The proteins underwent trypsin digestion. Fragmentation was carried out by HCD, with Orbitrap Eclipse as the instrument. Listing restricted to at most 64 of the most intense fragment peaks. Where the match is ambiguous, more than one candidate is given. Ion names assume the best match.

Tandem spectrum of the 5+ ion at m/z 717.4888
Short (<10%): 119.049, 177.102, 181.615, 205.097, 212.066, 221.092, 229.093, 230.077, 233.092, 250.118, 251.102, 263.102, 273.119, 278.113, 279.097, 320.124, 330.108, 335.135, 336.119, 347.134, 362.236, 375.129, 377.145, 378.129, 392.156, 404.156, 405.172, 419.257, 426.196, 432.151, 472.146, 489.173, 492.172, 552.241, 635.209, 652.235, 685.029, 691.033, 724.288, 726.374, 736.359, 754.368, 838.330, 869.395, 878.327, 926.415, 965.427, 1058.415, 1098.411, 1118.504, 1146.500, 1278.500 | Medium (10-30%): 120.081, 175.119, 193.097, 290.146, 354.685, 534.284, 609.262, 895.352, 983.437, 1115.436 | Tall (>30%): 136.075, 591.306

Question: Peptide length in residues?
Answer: It contains 31 residues.

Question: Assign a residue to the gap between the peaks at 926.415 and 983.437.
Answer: The gap equals 57.022 and corresponds to glycine (G), which has a residue mass of 57.021.

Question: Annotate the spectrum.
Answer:
F immonium	120.081
Y immonium	136.075
y1	175.119
GF-28 internal	177.102
GY-28 internal	193.097
GF internal	205.097
GY internal	221.092
NN internal	229.093
ND internal	230.077
YN-28 internal	250.118
YD-28 internal	251.102
FD internal	263.102
y2-17	273.119
YN internal	278.113
YD internal	279.097
y2	290.146
GFD internal	320.124
GYN internal	335.135
DGY internal	336.119
b1	362.236
GGFD internal	377.145
FDD internal	378.129
YNN internal	392.156
y3	405.172
b2	419.257
b3	534.284
y4	552.241
b4	591.306
y5	609.262
y6	724.288
a5	726.374
b5-18	736.359
b5	754.368
y7	838.330
b6	869.395
y8-17	878.327
y8	895.352
b7	926.415
b8-18	965.427
b8	983.437
y9	1058.415
y10-17	1098.411
y10	1115.436
a9	1118.504
b9	1146.500
y11	1278.500

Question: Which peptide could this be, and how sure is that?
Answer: [TMTpro]-GGDGYDGGYGGFDDYGGYNNYGYGNDGFDDR
P(correct): 99%

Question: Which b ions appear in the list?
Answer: b1, b2, b3, b4, b5, b6, b7, b8 and b9.

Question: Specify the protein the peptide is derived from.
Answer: Heterogeneous nuclear ribonucleoprotein H3 (HNRNPH3, P31942), residues 139 to 169.